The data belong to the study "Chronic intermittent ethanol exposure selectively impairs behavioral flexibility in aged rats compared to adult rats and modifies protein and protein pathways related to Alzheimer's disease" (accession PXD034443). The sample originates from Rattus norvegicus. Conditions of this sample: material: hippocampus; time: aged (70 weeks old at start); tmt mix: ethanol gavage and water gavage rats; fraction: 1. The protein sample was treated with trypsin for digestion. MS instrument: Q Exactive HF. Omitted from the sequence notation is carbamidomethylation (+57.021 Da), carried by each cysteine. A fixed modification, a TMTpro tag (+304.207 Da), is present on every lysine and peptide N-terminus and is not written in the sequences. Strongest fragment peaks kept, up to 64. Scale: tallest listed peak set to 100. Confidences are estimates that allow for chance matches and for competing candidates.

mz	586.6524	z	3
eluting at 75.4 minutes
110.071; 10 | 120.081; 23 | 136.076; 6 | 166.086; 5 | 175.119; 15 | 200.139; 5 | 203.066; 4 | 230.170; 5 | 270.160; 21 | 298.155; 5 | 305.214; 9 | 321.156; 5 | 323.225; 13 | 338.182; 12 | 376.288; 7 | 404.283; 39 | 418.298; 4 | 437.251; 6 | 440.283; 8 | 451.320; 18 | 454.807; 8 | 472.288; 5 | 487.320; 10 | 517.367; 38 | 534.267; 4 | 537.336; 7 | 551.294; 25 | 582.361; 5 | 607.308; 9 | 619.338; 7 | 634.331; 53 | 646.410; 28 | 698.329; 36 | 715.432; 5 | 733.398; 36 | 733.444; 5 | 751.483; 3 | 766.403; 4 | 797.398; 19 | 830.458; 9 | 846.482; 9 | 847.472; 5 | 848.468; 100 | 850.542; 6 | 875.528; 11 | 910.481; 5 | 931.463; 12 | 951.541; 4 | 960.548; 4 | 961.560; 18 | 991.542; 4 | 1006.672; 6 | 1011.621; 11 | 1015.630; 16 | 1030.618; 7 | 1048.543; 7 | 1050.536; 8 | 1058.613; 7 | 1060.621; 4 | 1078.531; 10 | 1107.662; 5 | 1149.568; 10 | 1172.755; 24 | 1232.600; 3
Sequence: VLESDLVM(ox)NVYR, probability 0.99
PTMs: oxidation on M8
Protein match: Fatty acid synthase (Fasn, P12785)
Location: 1489-1500
Measured neutral mass: 1756.935 Da
Order not fixed by the main ion series: none
Ions assigned:
848.468	b5
634.331	y5-CH4SO
404.283	b1
517.367	b2
733.398	y6-CH4SO
698.329	y5
646.410	b3
551.294	y4
797.398	y6
961.560	b6
175.119	y1
338.182	y2
830.458	b5-H2O
305.214	cleaved tag
846.482	y7-CH4SO
1048.543	y9-CH4SO
376.288	a1
136.076	imm. Y
437.251	y3
715.432	b4-H2O
321.156	y2-NH3
733.444	b4
910.481	y7
203.066	internal SD
534.267	y4-NH3
1060.621	b7